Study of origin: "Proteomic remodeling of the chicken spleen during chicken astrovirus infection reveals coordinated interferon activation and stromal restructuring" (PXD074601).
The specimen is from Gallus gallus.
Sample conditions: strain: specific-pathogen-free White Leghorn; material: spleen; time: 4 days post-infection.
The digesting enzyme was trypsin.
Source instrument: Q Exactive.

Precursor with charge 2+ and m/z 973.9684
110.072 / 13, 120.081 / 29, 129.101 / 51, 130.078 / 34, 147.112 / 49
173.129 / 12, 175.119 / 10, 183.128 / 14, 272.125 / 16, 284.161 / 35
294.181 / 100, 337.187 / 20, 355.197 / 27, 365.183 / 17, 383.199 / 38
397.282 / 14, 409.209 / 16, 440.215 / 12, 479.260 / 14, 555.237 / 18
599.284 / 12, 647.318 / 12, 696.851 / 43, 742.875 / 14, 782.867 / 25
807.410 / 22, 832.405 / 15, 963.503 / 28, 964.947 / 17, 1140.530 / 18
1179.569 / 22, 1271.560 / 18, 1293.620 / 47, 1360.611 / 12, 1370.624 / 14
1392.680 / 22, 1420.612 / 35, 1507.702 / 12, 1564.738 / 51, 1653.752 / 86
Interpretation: (pyro)-QATVGDVNTDRPGMLDFK, 0.99
Mods: cyclisation to pyroglutamate on the N-terminus
Chemical formula: C83H131N23O29S
Calculated monoisotopic mass: 1945.9204 Da
Intensity explained: 75%
Bond coverage: 11 of 17
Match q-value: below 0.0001
Protein: Acyl-CoA-binding protein (DBI, Q9PRL8)
Residues: 33-50
Precursor neutral mass: 1945.922 Da
Residues whose order the peaks leave open: Q1-T3, T9-D10, P12-L15
What each peak is: y1 at 147.112, y2 at 294.181, y3 at 409.209, y7 at 807.410, y8 at 963.503, y10 at 1179.569, y11 at 1293.620, y11²⁺ at 647.318, y12 at 1392.680, y12²⁺ at 696.851, y13 at 1507.702, y14 at 1564.738, y14²⁺ at 782.867, y15²⁺ at 832.405, b4 at 383.199, b5 at 440.215, b6 at 555.237, b11 at 1140.530, b16 at 1653.752, y1-H2O at 129.101, b4-H2O at 365.183, a4 at 355.197, prec-H2O²⁺ at 964.947, VGD internal at 272.125, F immonium at 120.081